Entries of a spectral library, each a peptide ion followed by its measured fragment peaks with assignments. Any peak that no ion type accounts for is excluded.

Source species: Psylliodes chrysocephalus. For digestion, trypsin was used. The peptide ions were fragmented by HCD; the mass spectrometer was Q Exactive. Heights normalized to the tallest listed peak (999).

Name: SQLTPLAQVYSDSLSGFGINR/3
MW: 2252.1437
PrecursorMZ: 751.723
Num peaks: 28
173.129 161 int SL-CO
175.119 171 y1+
183.149 200 int PL-CO
200.103 118 int AQ
201.123 176 int SL
211.144 188 int PL
215.139 223 int LT
216.098 999 b2+
282.181 226 int PLA
289.162 173 y2+
329.182 420 b3+
410.240 306 int PLAQ
412.217 187 b4-H2O+
430.230 462 b4+
459.268 419 y4+
509.313 218 int PLAQV
606.338 291 y5+
640.370 152 b6+
663.359 871 y6+
839.460 225 b8+
863.476 287 y8+
912.471 138 y17++
938.532 202 b9+
950.507 345 y9+
1065.528 322 y10+
1152.564 467 y11+
1315.627 449 y12+
1414.695 153 y13+
Reliability: 0.99

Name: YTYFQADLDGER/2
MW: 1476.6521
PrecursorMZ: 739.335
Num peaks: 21
120.081 265 imm(F)
136.076 999 imm(Y)
175.119 251 y1+
237.123 429 a2+
247.108 304 b2-H2O+
265.118 374 b2+
276.135 96 int FQ
283.144 259 int YF-CO
311.138 115 int YF
361.183 388 y3+
410.170 338 b3-H2O+
428.180 94 b3+
476.211 87 y4+
589.295 234 y5+
704.320 245 y6+
775.356 519 y7+
886.388 154 y8-NH3+
903.416 508 y8+
1050.486 542 y9+
1213.550 337 y10+
1314.602 78 y11+
Reliability: 0.99

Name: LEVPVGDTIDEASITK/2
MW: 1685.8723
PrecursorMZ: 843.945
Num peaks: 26
129.102 63 y1-H2O+
130.087 32 y1-NH3+
147.113 47 y1+
169.133 335 int VP-CO
197.128 211 int VP
215.139 238 a2+
243.134 999 b2+
248.161 93 y2+
254.150 46 int PVG
342.203 107 b3+
369.176 119 int PVGD
439.253 34 b4+
448.279 44 y4+
470.226 25 int PVGDT
519.317 43 y5+
648.357 58 y6+
664.341 65 y13-H2O++
673.346 840 y13++
722.880 182 y14++
763.384 101 y7+
876.466 58 y8+
977.520 105 y9+
1092.539 50 y10+
1149.563 416 y11+
1248.630 105 y12+
1345.684 465 y13+
Reliability: 0.99

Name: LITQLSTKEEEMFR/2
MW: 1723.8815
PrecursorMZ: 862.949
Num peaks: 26
175.119 116 y1+
199.180 419 a2+
227.175 340 b2+
230.113 276 int TQ
328.222 88 b3+
343.197 142 int ITQ
438.272 102 b4-H2O+
453.228 84 y3+
456.280 207 b4+
569.370 115 b5+
582.265 93 y4+
635.308 137 y10++
690.828 116 y11-NH3++
699.342 139 y11++
711.312 105 y5+
740.859 69 y12-H2O++
749.864 999 y12++
806.401 133 y13++
840.355 189 y6+
853.943 210 prec-H2O++
968.447 153 y7+
1069.499 254 y8+
1156.529 699 y9+
1269.609 354 y10+
1397.671 117 y11+
1498.727 246 y12+
Reliability: 0.99

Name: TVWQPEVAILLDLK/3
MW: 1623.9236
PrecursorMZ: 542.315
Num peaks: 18
129.102 558 y1-H2O+
147.112 233 y1+
159.091 615 imm(W)
173.128 999 a2+
201.124 387 b2+
260.196 653 y2+
298.211 487 int AIL
326.169 226 int PEV
342.200 333 int LLD
375.221 224 y3+
488.308 518 y4+
515.263 475 b4+
601.389 911 y5+
714.478 418 y6+
741.346 122 b6+
785.517 497 y7+
884.577 128 y8+
1110.667 131 y10+
Reliability: 0.99